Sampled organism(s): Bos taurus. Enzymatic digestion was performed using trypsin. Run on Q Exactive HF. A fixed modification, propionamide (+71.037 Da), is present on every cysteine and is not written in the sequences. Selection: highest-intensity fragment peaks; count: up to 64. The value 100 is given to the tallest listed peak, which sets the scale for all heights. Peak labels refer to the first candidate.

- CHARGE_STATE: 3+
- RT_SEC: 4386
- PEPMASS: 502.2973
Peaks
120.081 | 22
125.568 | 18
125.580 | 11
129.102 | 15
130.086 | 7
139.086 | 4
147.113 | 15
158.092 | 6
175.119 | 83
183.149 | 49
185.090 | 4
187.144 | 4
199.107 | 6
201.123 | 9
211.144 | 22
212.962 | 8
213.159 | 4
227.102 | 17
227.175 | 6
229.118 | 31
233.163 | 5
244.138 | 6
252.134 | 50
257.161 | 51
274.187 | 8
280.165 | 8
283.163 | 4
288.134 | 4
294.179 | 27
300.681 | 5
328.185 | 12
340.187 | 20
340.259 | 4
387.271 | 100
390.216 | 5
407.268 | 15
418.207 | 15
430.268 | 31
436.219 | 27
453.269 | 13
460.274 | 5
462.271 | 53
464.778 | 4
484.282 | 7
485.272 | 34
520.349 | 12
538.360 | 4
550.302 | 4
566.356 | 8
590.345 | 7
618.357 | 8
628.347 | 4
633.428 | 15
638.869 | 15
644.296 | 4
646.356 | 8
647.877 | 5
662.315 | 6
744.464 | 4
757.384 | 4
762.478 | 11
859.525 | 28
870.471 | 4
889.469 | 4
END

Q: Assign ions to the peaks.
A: 120.081 is imm(F); 129.102 is y1-H2O; 130.086 is y1-NH3; 147.113 is y1; 183.149 is a2; 211.144 is b2; 252.134 is int. PPG; 294.179 is y2; 340.187 is int. PEI; 340.259 is int. III; 407.268 is y3; 430.268 is y7++; 436.219 is int. PPGPS; 453.269 is int. PEII; 462.271 is b5; 464.778 is y8-H2O++; 520.349 is y4; 566.356 is int. PEIII; 590.345 is y11-H2O++; 618.357 is a7; 628.347 is b7-H2O; 633.428 is y5; 638.869 is y12-H2O++; 646.356 is b7; 647.877 is y12++; 744.464 is y6-H2O; 762.478 is y6; 859.525 is y7

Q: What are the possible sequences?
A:
  PLPPGPSPEIIIFK [99%]